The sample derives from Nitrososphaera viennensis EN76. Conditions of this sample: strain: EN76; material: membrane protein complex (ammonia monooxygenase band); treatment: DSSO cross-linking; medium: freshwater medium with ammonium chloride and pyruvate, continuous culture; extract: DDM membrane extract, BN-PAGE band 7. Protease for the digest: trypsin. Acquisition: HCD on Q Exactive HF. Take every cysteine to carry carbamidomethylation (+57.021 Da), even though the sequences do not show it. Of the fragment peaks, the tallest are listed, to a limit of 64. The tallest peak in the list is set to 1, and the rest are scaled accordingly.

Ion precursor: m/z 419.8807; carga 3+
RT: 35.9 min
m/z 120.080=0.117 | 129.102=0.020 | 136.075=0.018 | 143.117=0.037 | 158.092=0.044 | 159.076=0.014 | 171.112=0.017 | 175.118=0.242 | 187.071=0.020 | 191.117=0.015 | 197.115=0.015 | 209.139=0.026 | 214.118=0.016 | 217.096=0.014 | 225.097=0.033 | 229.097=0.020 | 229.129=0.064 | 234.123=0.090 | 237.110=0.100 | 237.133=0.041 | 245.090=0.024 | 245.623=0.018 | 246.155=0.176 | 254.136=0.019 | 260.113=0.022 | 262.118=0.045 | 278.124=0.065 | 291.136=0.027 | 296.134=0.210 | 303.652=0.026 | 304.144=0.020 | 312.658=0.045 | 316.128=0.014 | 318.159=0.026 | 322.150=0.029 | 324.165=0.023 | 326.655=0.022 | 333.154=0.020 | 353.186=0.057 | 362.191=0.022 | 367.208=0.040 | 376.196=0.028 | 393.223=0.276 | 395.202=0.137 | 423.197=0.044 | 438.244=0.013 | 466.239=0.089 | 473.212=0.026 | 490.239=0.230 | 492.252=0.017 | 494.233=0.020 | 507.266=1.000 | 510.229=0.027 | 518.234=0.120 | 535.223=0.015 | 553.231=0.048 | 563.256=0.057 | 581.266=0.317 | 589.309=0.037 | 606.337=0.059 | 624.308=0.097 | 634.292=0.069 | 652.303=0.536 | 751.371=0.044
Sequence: ASHVADAVNFAR
Match confidence: almost certain
Modifications: none | Molecular formula: C54H84N18O17 | Calculated mass: 1256.6262 Da | Error: -4.7 ppm | Bonds covered: 10 of 11 | Protein: Probable cytosol aminopeptidase (pepA, A0A060HHF3) | Position in protein: 170-181 | Species: Nitrososphaera viennensis | Order not fixed by the main ion series: A1-S2
Fragment ions: {"120.080": "F immonium", "143.117": "int(VA-CO)", "158.092": "y1-NH3", "159.076": "b2", "171.112": "int(VA)", "175.118": "y1", "187.071": "int(AD)", "197.115": "y3++", "209.139": "int(HV-CO)", "214.118": "int(VN)", "225.097": "int(SH)", "229.129": "y2-NH3", "234.123": "int(NF-CO)", "237.133": "int(HV)", "245.623": "y4-NH3++", "246.155": "y2", "254.136": "y4++", "262.118": "int(NF)", "278.124": "b3-H2O", "291.136": "b6++", "296.134": "b3", "324.165": "int(SHV)", "326.655": "b7++", "333.154": "int(NFA)", "367.208": "a4", "393.223": "y3", "395.202": "b4", "423.197": "int(HVAD)", "438.244": "a5", "466.239": "b5", "490.239": "y4-NH3", "507.266": "y4", "563.256": "b6-H2O", "581.266": "b6", "589.309": "y5-NH3", "606.337": "y5", "624.308": "a7", "634.292": "b7-H2O", "652.303": "b7", "751.371": "b8"}